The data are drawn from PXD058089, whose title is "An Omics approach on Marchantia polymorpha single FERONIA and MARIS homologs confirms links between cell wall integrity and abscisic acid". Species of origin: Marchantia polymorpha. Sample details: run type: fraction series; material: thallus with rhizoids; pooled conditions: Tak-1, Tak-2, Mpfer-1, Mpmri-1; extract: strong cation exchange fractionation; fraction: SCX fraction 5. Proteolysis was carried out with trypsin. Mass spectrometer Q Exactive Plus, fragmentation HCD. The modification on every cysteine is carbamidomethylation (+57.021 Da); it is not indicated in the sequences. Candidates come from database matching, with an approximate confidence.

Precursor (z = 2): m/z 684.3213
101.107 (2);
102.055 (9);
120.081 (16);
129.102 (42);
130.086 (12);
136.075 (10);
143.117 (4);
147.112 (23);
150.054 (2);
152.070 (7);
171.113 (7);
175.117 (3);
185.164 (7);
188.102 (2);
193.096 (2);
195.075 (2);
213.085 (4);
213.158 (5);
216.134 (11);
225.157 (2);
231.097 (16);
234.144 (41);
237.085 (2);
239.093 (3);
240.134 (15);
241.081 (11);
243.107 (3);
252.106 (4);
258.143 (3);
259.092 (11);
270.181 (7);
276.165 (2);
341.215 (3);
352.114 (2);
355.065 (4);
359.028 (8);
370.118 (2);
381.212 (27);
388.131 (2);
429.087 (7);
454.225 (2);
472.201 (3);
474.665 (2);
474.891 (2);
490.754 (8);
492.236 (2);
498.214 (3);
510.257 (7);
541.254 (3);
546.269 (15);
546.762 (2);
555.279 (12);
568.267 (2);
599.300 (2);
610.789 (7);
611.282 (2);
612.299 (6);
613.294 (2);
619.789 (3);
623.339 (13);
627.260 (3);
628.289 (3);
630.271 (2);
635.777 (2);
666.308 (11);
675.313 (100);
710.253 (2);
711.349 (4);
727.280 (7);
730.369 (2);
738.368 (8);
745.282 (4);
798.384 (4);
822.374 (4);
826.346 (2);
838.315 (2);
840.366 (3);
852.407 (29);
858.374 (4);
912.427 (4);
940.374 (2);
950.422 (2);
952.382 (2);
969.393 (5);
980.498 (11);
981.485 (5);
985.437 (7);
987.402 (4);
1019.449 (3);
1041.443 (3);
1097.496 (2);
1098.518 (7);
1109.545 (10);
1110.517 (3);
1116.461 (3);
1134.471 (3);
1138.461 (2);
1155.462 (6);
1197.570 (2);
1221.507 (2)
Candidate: EEEKNDLEFSK (confidence 99%)
Formula: C58H90N14O24
Calculated mass: 1366.6252 Da
Error: +2.1 ppm
Share of listed intensity explained: 67%
Bonds covered: 9 of 10
Taxon: Marchantia polymorpha
Precursor neutral mass: 1366.628 Da
Order taken from the database: none
Peaks accounted for: 147.112 = y1, 234.144 = y2, 381.212 = y3, 510.257 = y4, 623.339 = y5, 738.368 = y6, 852.407 = y7, 980.498 = y8, 490.754 = y8++, 1109.545 = y9, 555.279 = y9++, 259.092 = b2, 388.131 = b3, 630.271 = b5, 858.374 = b7, 129.102 = y1-H2O, 130.086 = y1-NH3, 216.134 = y2-H2O, 546.269 = y9-H2O++, 546.762 = y9-NH3++, 610.789 = y10-H2O++, 611.282 = y10-NH3++, 241.081 = b2-H2O, 498.214 = b4-H2O, 727.280 = b6-H2O, 840.366 = b7-H2O, 102.055 = a1, 231.097 = a2, 675.313 = precursor-H2O++, 240.134 = internal-EK-H2O, 258.143 = internal-EK, 472.201 = internal-NDLE, 101.107 = imm(K), 120.081 = imm(F)